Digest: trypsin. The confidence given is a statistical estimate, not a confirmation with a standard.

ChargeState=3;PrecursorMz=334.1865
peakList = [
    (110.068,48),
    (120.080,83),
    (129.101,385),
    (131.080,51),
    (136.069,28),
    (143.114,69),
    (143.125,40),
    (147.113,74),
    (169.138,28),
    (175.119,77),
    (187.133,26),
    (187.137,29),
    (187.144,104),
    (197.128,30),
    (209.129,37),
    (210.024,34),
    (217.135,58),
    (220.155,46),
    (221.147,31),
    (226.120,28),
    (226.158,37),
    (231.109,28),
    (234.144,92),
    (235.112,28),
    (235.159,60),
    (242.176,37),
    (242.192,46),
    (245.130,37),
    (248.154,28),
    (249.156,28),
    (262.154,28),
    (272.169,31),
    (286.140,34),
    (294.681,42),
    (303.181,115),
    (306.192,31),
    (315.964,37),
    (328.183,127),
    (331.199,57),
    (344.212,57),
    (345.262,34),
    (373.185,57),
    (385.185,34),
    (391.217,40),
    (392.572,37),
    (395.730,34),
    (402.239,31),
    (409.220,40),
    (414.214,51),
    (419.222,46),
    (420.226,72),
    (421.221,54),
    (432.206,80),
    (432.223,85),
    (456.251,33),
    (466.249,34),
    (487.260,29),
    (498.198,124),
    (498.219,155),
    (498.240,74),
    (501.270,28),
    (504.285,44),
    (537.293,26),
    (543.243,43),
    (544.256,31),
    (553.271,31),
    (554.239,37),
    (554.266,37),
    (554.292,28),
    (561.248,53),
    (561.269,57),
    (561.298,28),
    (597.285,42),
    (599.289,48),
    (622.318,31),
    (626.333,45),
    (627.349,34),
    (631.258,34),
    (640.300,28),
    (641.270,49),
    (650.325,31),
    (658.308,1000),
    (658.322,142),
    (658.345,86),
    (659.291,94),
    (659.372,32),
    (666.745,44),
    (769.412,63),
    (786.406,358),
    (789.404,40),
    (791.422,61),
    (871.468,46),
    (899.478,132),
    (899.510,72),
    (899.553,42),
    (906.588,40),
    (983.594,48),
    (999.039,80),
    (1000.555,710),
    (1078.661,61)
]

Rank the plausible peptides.
- TLKPEEQR - 99%

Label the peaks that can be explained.
1000.56 -> precursor, 786.41 -> y6, 658.32 -> y5, 328.18 -> precursor-18^3, 303.18 -> y2, 187.14 -> a2, 432.22 -> y3, 175.12 -> y1, 899.51 -> y7, 561.27 -> y4, 414.21 -> y3-18, 197.13 -> b2-18, 640.30 -> y5-18

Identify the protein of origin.
Plectin (PLEC, Q15149), residues 1053 to 1060.

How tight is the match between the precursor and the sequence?
By calculation the m/z is 334.1856, which means an error of +2.8 ppm.

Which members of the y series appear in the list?
y1, y2, y3, y4, y5, y6 and y7.